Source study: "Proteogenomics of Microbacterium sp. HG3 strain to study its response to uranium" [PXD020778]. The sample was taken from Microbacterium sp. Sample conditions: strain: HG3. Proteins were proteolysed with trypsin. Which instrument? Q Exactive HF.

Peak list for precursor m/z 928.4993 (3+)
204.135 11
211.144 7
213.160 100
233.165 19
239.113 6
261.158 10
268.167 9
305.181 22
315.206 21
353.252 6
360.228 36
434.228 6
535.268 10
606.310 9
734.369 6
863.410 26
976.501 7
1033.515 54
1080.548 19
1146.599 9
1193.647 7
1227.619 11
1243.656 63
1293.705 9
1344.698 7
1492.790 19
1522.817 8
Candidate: VLFLNNAINHGVFTPLGIEQATETGK, confident
Calculated monoisotopic mass: 2782.4654 Da
Precursor mass error: +3.8 ppm
Intensity explained: 83%
Bonds covered: 15 of 25
Residues the ladder does not order: V1-L2, L4-G11, V12-F13, G25-K26
Fragment matches: y2 204.14, y3 305.18, y4 434.23, y5 535.27, y6 606.31, y7 734.37, y8 863.41, y9 976.50, y10 1033.52, y11 1146.60, y12 1243.66, y13 1344.70, b2 213.16, b3 360.23, b11 1193.65, b14-18 1522.82, internal PL 211.14, internal LF-28 233.17, internal LF 261.16, internal PLG 268.17